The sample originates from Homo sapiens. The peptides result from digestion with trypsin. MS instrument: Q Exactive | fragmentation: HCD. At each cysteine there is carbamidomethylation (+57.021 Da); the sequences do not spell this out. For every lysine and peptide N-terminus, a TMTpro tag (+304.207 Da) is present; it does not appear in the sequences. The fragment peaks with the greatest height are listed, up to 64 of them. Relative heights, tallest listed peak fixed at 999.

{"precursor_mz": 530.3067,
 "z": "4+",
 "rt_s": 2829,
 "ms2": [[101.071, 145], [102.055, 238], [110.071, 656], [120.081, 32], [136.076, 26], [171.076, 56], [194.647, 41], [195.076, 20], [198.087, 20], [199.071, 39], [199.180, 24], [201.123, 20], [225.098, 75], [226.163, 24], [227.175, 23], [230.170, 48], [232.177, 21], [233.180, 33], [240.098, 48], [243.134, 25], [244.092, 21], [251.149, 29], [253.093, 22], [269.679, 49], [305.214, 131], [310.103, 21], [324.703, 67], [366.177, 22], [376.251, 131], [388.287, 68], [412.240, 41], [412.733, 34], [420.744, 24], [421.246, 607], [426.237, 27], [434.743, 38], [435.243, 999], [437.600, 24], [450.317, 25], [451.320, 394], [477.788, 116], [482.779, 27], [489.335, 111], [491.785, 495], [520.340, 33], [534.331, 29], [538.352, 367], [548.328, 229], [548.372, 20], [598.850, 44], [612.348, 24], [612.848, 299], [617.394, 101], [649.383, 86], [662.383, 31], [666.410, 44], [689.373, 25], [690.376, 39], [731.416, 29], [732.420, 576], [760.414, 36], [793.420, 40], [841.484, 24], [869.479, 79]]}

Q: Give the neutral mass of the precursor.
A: Multiplying (m/z − 1.00728) by 4 gives a neutral mass of 2117.198 Da.

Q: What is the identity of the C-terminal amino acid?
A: Residue: lysine (K).

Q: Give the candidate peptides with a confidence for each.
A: AIQDHLLEVEQSK (prob. 0.99)

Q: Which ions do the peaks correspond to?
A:
451.320 y1
226.163 y1++
538.352 y2
269.679 y2++
666.410 y3
376.251 b1
489.335 b2
617.394 b3
732.420 b4
869.479 b5
435.243 b5++
491.785 b6++
548.328 b7++
612.848 b8++
662.383 b9++
520.340 y2-H2O
649.383 y3-NH3
324.703 y3-H2O++
426.237 b5-H2O++
482.779 b6-H2O++
841.484 a5
199.180 int(LL-CO)
225.098 int(DH-CO)
227.175 int(LL)
243.134 int(LE)
244.092 int(QD)
251.149 int(HL)
253.093 int(DH)
366.177 int(DHL)
101.071 Imm-Q
102.055 Imm-E
110.071 Imm-H
305.214 cleaved tag